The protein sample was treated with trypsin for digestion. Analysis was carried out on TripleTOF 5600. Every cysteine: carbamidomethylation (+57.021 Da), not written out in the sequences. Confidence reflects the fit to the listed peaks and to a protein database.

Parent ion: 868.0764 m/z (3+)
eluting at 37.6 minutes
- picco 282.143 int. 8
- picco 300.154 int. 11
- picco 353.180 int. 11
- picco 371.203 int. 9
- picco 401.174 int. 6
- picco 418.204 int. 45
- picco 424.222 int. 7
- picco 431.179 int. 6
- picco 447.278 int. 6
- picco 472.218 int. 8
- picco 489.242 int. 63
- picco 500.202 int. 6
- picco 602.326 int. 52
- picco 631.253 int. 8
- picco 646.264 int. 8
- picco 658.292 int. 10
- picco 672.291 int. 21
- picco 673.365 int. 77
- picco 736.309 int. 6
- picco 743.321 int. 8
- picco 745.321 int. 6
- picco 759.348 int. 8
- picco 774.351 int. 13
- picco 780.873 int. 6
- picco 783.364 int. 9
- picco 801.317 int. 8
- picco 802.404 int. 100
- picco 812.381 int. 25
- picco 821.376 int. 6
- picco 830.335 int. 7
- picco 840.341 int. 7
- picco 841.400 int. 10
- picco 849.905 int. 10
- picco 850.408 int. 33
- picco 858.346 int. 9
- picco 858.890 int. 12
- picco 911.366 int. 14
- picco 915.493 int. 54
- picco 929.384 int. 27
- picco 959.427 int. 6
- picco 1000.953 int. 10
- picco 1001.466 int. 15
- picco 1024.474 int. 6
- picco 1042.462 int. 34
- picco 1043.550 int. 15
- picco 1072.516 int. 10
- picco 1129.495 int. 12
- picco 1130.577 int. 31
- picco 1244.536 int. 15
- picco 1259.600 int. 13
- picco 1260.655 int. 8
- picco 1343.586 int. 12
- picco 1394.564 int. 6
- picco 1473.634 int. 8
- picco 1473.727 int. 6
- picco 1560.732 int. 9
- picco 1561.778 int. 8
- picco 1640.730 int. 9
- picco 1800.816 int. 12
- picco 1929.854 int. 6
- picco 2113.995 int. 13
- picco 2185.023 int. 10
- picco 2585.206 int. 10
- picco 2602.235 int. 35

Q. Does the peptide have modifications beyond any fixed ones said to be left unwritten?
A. No reportable modification.

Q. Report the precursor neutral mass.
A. Multiplying (m/z − 1.00728) by 3 gives a neutral mass of 2601.207 Da.

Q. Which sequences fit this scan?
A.
* EAVAADDEGAISDVESQLEAIANER: 99%

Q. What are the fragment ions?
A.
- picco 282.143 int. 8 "b3-H2O"
- picco 300.154 int. 11 "b3"
- picco 353.180 int. 11 "b4-H2O"
- picco 371.203 int. 9 "?"
- picco 401.174 int. 6 "y3-NH3"
- picco 418.204 int. 45 "y3"
- picco 424.222 int. 7 "b5-H2O"
- picco 431.179 int. 6 "SDVE internal"
- picco 447.278 int. 6 "?"
- picco 472.218 int. 8 "y4-NH3"
- picco 489.242 int. 63 "y4"
- picco 500.202 int. 6 "?"
- picco 602.326 int. 52 "y5"
- picco 631.253 int. 8 "?"
- picco 646.264 int. 8 "?"
- picco 658.292 int. 10 "?"
- picco 672.291 int. 21 "b7"
- picco 673.365 int. 77 "y6"
- picco 736.309 int. 6 "?"
- picco 743.321 int. 8 "?"
- picco 745.321 int. 6 "?"
- picco 759.348 int. 8 "?"
- picco 774.351 int. 13 "?"
- picco 780.873 int. 6 "y14(2+)"
- picco 783.364 int. 9 "?"
- picco 801.317 int. 8 "b8"
- picco 802.404 int. 100 "y7"
- picco 812.381 int. 25 "?"
- picco 821.376 int. 6 "?"
- picco 830.335 int. 7 "?"
- picco 840.341 int. 7 "b9-H2O"
- picco 841.400 int. 10 "?"
- picco 849.905 int. 10 "?"
- picco 850.408 int. 33 "?"
- picco 858.346 int. 9 "b9"
- picco 858.890 int. 12 "?"
- picco 911.366 int. 14 "b10-H2O"
- picco 915.493 int. 54 "y8"
- picco 929.384 int. 27 "b10"
- picco 959.427 int. 6 "?"
- picco 1000.953 int. 10 "?"
- picco 1001.466 int. 15 "?"
- picco 1024.474 int. 6 "b11-H2O"
- picco 1042.462 int. 34 "b11"
- picco 1043.550 int. 15 "y9"
- picco 1072.516 int. 10 "?"
- picco 1129.495 int. 12 "b12"
- picco 1130.577 int. 31 "y10"
- picco 1244.536 int. 15 "b13"
- picco 1259.600 int. 13 "y11"
- picco 1260.655 int. 8 "?"
- picco 1343.586 int. 12 "b14"
- picco 1394.564 int. 6 "?"
- picco 1473.634 int. 8 "?"
- picco 1473.727 int. 6 "y13"
- picco 1560.732 int. 9 "y14"
- picco 1561.778 int. 8 "?"
- picco 1640.730 int. 9 "?"
- picco 1800.816 int. 12 "b18"
- picco 1929.854 int. 6 "b19"
- picco 2113.995 int. 13 "b21"
- picco 2185.023 int. 10 "b22"
- picco 2585.206 int. 10 "?"
- picco 2602.235 int. 35 "?"

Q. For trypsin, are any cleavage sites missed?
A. It has none.

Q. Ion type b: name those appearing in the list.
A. b3, b7, b8, b9, b10, b11, b12, b13, b14, b18, b19, b21 and b22.